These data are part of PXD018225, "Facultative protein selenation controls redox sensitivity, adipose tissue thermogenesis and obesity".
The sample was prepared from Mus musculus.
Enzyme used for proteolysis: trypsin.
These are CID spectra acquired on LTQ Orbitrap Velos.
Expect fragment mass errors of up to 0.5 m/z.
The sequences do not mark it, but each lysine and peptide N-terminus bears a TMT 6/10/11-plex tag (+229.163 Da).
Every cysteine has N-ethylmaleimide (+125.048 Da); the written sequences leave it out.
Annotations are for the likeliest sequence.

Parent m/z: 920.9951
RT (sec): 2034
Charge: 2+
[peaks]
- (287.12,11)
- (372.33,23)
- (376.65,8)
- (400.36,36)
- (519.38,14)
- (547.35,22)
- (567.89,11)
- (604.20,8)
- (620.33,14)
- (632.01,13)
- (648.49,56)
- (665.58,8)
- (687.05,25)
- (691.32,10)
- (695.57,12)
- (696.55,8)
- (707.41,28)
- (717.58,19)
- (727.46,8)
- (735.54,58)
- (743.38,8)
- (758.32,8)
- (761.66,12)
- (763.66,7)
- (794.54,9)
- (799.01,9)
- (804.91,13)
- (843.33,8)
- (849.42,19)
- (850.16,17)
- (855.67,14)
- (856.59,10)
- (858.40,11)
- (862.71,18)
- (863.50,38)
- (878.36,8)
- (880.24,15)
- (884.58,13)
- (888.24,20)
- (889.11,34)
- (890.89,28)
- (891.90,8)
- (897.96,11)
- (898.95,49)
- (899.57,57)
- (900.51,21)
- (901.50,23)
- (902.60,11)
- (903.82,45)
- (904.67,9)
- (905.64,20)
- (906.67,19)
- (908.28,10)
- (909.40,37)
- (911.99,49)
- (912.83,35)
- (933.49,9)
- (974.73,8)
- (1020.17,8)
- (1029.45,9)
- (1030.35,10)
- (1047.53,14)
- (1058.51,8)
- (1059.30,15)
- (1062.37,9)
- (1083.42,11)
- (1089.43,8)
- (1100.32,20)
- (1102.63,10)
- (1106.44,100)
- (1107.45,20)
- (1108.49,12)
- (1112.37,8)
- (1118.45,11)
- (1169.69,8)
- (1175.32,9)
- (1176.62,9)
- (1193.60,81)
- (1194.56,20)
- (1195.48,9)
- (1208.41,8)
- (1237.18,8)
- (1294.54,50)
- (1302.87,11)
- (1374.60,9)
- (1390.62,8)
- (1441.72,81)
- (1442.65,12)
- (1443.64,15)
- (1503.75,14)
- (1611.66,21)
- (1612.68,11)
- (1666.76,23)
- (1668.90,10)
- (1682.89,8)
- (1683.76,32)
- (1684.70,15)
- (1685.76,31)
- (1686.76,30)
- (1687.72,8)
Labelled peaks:
ion	m/z
y5+	707.41
y6+ +S	794.54
y7+ +N	908.28
y9+ +PT	1106.44
y10+ +S	1193.60
y11+ +T	1294.54
y12+ +F	1441.72
b1+ +G	287.12
b2+ +I	400.36
b3+ +F	547.35
b4+ +T	648.49
b5+ +S	735.54
b7+ +PT	933.49
b8+ +N	1047.53
b11+ +SQQ	1390.62
b12+ +L	1503.75
b13+ +Y	1666.76
y9-NH3+	1089.43
y10-NH3+	1176.62
b8-H2O+	1029.45
a2+	372.33
a3+	519.38
a4+	620.33
p-H2O++	911.99
y9+ 13C	1107.45
y10+ 13C	1194.56
y12+ 13C	1442.65
Peptide candidates:
1. GIFTSPTNSQQLYR 99%
Modifications: only the fixed ones
Calculated monoisotopic mass: 1839.9682 Da
Explained intensity: 41%
Bond coverage: 11 of 13
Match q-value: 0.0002
Taxon: Mus musculus
Precursor neutral mass: 1839.976 Da